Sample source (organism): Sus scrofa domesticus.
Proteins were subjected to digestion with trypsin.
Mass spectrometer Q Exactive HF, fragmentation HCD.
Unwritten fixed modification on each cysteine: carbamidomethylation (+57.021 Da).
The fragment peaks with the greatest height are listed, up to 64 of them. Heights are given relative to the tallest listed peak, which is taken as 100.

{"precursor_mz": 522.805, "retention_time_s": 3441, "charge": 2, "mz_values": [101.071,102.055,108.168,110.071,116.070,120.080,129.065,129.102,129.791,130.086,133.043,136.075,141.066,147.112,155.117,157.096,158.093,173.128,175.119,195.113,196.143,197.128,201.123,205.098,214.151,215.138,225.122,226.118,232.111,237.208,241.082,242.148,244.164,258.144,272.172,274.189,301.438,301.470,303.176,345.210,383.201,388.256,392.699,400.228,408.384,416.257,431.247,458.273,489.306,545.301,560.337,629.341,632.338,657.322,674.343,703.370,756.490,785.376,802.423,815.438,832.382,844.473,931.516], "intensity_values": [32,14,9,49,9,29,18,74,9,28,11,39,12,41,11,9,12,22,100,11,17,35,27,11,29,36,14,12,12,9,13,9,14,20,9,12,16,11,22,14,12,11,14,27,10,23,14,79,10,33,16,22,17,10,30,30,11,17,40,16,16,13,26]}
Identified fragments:
147.112	y(1)
388.256	y(3)
489.306	y(4)
560.337	y(5)
931.516	y(9)
201.123	b(2)
258.144	b(3)
129.102	y(1)-H2O
130.086	y(1)-NH3
173.128	a(2)
101.071	imm(Q)
Leading candidate: ISGNLATIQK, probability 99%
Calculated monoisotopic mass: 1043.5975 Da
Matched intensity: 22%
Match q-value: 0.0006
Neutral mass: 1043.595 Da
Residues the ladder does not order: N4-L5, I8-Q9